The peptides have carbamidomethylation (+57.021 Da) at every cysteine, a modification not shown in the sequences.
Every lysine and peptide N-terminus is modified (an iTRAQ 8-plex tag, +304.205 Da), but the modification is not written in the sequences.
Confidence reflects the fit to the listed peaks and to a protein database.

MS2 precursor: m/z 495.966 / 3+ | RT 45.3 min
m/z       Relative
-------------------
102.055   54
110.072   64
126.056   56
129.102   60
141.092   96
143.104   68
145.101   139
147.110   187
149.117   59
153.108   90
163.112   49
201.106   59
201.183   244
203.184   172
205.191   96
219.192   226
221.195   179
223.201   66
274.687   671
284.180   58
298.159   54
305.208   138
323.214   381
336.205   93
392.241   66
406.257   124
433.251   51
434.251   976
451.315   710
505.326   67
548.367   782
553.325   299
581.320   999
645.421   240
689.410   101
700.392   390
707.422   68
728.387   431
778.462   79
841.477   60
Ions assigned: E immonium at 102.055; y2(2+) at 274.687; tag ion at 305.208; y3(2+) at 323.214; a1 at 406.257; b1 at 434.251; y1 at 451.315; y2 at 548.367; a2 at 553.325; b2 at 581.320; y3 at 645.421; a3 at 700.392; b3 at 728.387; b4 at 841.477
Proposed peptide: EFFLPPK
Probability correct: 99%
Close rivals: none
Modifications: only the fixed ones; Molecular formula: C59[13C]14H112N14[15N]2O16; Intensity explained: 71%; Bond coverage: 6 of 6; Order taken from the database: none

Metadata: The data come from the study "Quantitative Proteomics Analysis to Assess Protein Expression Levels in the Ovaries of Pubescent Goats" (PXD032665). Sample: Capra hircus. Sample conditions: strain: Anhui white goat; material: ovary; itraq mix: prepubertal and pubertal ovaries. For digestion, trypsin was used. The peptides were measured on Q Exactive HF.